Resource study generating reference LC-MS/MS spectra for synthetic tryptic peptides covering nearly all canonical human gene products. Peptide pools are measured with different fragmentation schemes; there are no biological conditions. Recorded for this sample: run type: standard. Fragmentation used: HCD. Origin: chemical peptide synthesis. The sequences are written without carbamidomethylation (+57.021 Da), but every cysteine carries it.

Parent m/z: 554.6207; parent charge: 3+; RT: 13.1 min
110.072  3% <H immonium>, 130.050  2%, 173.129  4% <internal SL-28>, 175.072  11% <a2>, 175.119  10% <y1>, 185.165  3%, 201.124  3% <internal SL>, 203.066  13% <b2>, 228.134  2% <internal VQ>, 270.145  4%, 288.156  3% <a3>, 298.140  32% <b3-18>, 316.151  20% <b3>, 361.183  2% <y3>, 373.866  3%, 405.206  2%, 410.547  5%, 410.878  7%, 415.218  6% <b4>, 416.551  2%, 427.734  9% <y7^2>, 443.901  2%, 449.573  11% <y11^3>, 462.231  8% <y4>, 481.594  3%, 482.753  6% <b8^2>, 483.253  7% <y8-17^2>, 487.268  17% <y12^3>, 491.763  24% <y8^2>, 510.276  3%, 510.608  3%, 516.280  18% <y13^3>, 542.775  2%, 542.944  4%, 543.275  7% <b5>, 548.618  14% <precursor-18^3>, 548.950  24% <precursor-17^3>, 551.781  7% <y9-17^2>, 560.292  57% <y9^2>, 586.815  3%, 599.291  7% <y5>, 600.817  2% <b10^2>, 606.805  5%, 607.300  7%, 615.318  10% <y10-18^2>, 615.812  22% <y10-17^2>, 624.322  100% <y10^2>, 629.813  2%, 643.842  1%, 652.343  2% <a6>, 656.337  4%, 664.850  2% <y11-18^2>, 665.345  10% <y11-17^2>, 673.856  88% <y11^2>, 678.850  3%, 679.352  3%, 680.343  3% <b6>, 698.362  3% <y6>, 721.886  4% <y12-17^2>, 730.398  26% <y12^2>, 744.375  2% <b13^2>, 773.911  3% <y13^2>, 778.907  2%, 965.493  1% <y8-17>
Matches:
- DSLVQHQRVHTGER	high
Modified residues: none
Precursor mass error: +0.5 ppm
Explained intensity: 89%
Bond coverage: 12 of 13
Measured neutral mass: 1660.840 Da